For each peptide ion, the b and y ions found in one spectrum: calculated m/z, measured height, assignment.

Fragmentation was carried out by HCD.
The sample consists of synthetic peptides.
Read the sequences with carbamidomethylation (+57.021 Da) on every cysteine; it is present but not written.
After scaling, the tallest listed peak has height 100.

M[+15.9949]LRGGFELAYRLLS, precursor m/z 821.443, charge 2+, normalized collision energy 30
219.134 17 y2+
261.127 15 b2+
496.255 21 b9++
655.837 91 b11++
712.379 37 b12++
722.420 30 y6+
747.925 23 y13++
768.921 100 b13++
807.382 37 b7+
835.504 69 y7+
920.466 19 b8+
991.503 25 b9+
1225.658 54 y11+

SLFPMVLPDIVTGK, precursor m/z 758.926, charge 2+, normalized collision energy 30
147.113 9 y1+
201.123 49 b2+
204.134 5 y2+
305.182 9 y3+
348.192 18 b3+
404.250 5 y4+
445.245 3 b4+
517.334 4 y5+
576.285 3 b5+
585.334 100 y11++
658.868 34 y12++
675.353 6 b6+
729.414 61 y7+
788.438 3 b7+
842.498 34 y8+
885.490 3 b8+
941.567 31 y9+
1072.607 12 y10+
1169.660 44 y11+

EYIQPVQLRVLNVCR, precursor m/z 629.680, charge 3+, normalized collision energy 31
175.119 2 y1+
293.113 10 b2+
406.197 1 b3+
515.303 2 y8++
548.261 1 y4+
579.332 4 y9++
628.866 4 y10++
661.345 1 y5+
677.393 100 y11++
741.422 34 y12++
760.413 1 y6+
797.964 20 y13++
879.496 2 y14++

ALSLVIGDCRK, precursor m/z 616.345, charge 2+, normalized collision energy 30
147.113 10 y1+
185.128 21 b2+
272.160 31 b3+
374.692 7 y6++
385.245 18 b4+
424.226 10 y7++
463.245 30 y3+
480.768 13 y8++
484.313 22 b5+
524.284 41 y9++
578.271 8 y4+
580.826 9 y10++
597.397 2 b6+
635.293 78 y5+
748.377 100 y6+
847.445 53 y7+
960.530 12 y8+
1047.562 30 y9+
1085.577 2 b10+